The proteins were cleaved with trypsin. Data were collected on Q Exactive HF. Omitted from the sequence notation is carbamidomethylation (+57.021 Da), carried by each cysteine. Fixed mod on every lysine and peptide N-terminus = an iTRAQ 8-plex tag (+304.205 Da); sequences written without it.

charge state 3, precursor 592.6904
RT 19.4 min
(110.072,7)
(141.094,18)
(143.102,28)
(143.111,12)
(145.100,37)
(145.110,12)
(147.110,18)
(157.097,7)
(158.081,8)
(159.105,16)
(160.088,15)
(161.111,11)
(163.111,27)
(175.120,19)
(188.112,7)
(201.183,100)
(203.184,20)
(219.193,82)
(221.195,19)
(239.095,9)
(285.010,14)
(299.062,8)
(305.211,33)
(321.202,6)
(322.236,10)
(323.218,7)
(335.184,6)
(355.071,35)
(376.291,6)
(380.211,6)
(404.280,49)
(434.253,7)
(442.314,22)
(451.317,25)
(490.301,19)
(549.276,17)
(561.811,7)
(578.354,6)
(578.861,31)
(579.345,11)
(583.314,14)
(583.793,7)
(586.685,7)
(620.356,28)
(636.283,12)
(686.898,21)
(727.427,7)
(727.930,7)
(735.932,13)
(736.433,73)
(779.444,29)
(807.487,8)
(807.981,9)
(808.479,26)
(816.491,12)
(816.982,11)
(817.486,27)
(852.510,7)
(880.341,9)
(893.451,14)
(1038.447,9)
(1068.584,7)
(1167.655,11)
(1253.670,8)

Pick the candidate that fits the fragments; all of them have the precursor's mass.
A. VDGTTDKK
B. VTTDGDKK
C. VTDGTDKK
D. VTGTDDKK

The answer is C.

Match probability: 98%
Peak labels: 404.280 is b1 | 305.211 is tag ion | 578.861 is y5(2+) | 620.356 is b3 | 451.317 is y1 | 442.314 is y2(2+) | 686.898 is y7(2+) | 893.451 is b6 | 586.685 is precursor-H2O(3+) | 376.291 is a1